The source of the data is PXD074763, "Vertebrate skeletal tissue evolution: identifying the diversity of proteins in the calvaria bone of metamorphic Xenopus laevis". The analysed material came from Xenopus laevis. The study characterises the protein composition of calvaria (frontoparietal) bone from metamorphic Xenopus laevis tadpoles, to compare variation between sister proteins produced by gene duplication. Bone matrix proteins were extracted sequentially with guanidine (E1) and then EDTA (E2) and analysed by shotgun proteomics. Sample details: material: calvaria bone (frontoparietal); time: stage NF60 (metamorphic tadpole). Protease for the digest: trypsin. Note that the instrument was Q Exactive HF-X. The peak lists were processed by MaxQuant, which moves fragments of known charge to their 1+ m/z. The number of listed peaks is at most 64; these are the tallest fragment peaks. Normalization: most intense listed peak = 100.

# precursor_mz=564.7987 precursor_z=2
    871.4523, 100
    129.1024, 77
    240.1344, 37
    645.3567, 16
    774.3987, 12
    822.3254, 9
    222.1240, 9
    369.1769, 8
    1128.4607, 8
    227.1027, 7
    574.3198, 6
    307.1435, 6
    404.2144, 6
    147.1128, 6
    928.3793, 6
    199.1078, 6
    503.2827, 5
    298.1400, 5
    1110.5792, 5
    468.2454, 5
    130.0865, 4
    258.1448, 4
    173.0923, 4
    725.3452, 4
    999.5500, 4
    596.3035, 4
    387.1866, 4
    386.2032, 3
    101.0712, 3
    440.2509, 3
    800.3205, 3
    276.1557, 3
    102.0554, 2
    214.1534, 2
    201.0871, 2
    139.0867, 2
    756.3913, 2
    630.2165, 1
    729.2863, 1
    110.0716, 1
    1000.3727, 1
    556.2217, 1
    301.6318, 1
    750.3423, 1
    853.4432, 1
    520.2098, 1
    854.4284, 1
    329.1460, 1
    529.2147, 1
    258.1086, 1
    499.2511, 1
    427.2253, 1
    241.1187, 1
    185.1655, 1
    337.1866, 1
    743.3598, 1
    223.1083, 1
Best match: EKPEAAVQEK 99%
PTMs: none; Elemental formula: C48H81N13O18; Calculated mass: 1127.5823 Da; Intensity explained: 82%; Backbone bonds with an ion: 9 of 9; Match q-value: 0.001; Precursor neutral mass: 1127.583 Da; Termini: one end was not made by the enzyme; Order not shown by the fragments: none
Assignments:
101.07	Q immonium
102.06	a1
129.10	y1-H2O
130.09	y1-NH3
147.11	y1
173.09	internal-EA-CO
199.11	internal-PE-CO
201.09	internal-EA
227.10	internal-PE
240.13	b2-H2O
241.12	b2-NH3
258.11	internal-QE
258.14	b2
276.16	y2
298.14	internal-PEA
337.19	b3-H2O
369.18	internal-PEAA
386.20	y3-H2O
387.19	y3-NH3
404.21	y3
427.23	b8²⁺
468.25	internal-PEAAV
503.28	y4
574.32	y5
596.30	internal-PEAAVQ
645.36	y6
756.39	y7-H2O
774.40	y7
853.44	b8
854.43	y8-NH3
871.45	y8
999.55	y9